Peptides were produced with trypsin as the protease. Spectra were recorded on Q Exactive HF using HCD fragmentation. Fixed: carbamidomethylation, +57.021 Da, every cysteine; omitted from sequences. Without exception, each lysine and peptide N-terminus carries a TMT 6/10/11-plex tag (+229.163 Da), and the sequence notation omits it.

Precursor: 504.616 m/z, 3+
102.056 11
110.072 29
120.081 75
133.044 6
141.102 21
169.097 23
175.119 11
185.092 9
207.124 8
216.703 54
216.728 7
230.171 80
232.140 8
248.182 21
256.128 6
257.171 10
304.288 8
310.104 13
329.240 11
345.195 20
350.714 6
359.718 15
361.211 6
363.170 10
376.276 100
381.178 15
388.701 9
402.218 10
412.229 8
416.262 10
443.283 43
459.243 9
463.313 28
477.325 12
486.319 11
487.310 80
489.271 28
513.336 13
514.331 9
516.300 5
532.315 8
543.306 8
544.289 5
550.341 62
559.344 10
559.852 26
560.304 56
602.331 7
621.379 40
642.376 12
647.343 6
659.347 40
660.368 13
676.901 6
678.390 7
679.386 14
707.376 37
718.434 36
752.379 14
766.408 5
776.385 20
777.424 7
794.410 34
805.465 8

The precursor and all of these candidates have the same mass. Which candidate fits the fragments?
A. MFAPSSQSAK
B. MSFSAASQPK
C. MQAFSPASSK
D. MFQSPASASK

C fits best. Matched b and y ions: 2 for A, 2 for B, 12 for C and 4 for D.

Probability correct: 99%
Explained peaks: 376.276 -> y1, 463.313 -> y2, 550.341 -> y3, 621.379 -> y4, 718.434 -> y5, 359.718 -> y5^2, 805.465 -> y6, 361.211 -> b1, 489.271 -> b2, 560.304 -> b3, 707.376 -> b4, 794.410 -> b5, 350.714 -> y5-H2O^2, 532.315 -> a3, 679.386 -> a4, 141.102 -> internal-PA-CO, 169.097 -> internal-PA, 185.092 -> internal-SP, 256.128 -> internal-SPA, 120.081 -> imm(F), 230.171 -> tag ion